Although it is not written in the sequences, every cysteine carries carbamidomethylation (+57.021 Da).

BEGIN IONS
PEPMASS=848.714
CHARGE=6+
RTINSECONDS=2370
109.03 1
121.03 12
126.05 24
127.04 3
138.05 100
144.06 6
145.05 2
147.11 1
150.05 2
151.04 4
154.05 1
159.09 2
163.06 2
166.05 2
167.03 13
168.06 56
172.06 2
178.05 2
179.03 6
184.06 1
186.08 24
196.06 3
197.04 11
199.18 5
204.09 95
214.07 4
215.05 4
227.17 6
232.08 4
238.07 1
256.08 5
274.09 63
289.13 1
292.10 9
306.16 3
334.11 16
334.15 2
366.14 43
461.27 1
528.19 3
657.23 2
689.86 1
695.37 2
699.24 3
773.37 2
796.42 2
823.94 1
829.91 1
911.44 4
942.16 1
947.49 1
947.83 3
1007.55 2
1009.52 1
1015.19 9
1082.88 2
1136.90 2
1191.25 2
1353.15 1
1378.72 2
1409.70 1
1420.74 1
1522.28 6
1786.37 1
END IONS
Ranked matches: {"LLLSQLDSHPHHPAVVNWTSFASGVK, glycosylated (about 2247 Da of glycan, composition uncertain)": 0.90}
Precursor neutral mass: 5086.240 Da
Matched peaks:
* 138.05 = HexNAc fragment
* 144.06 = HexNAc fragment
* 147.11 = y1
* 159.09 = immonium W
* 168.06 = HexNAc-2H2O
* 186.08 = HexNAc-H2O
* 199.18 = a2
* 204.09 = HexNAc
* 227.17 = b2
* 274.09 = NeuAc-H2O
* 292.10 = NeuAc
* 366.14 = HexHexNAc
* 461.27 = y5
* 528.19 = Hex2HexNAc
* 657.23 = HexHexNAcNeuAc
* 689.86 = b12²⁺
* 695.37 = y7
* 796.42 = y8
* 947.49 = Y0³⁺
* 947.83 = Y0³⁺+i
* 1007.55 = b9
* 1015.19 = Y1³⁺
* 1082.88 = Y2³⁺
* 1136.90 = Y3³⁺
* 1378.72 = b12
* 1420.74 = Y0²⁺
* 1522.28 = Y1²⁺

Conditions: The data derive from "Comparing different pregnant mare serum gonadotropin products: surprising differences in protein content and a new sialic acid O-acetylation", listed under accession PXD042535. Sample origin: Equus caballus. Recorded for this sample: material: pregnant mare serum gonadotropin product; product: company A. Digestion of the proteins employed trypsin. Source instrument: Q Exactive.